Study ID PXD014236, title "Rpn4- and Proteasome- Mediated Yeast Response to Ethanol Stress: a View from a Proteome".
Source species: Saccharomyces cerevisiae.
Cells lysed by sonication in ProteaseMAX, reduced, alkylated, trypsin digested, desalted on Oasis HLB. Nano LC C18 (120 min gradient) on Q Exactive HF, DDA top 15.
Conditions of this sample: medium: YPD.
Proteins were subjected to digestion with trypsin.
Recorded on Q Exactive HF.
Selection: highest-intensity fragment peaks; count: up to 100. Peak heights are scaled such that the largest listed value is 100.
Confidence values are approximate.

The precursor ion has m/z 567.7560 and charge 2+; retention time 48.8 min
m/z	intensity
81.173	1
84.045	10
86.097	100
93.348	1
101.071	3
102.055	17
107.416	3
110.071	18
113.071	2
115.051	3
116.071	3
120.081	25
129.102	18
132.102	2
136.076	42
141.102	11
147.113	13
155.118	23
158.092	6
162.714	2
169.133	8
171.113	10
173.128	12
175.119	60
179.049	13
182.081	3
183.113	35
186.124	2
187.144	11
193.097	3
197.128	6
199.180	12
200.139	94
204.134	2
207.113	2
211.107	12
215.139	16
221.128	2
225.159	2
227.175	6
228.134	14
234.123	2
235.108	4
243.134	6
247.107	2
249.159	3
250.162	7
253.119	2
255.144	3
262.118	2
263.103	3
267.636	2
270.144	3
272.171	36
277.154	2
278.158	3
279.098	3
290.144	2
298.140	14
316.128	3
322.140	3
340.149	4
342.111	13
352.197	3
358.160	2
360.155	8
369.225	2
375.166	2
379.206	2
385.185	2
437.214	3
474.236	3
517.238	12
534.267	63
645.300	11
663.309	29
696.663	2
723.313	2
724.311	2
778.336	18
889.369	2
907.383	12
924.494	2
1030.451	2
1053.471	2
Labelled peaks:
y1+	175.119
y2+	290.144
y3+	437.214
y4+	534.267
y4++	267.636
y5+	663.309
y6+	778.336
y7+	907.383
b2+	228.134
y1-NH3+	158.092
y4-NH3+	517.238
y5-H2O+	645.300
y7-H2O+	889.369
b2-NH3+	211.107
b3-NH3+	340.149
a2+	200.139
int(LE-CO)	215.139
int(FD-CO)	235.108
int(LE)	243.134
int(FD)	263.103
int(LED)	358.160
int(PFD)	360.155
immonium E-H2O	84.045
immonium L/I	86.097
immonium E	102.055
immonium F	120.081
Peptide call: NLEDEPFDR (firm, 99%)
Calculated monoisotopic mass: 1133.4989 Da; Precursor mass error: -1.3 ppm; Explained intensity: 57%; Bonds covered: 7 of 8; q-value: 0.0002; Measured neutral mass: 1133.497 Da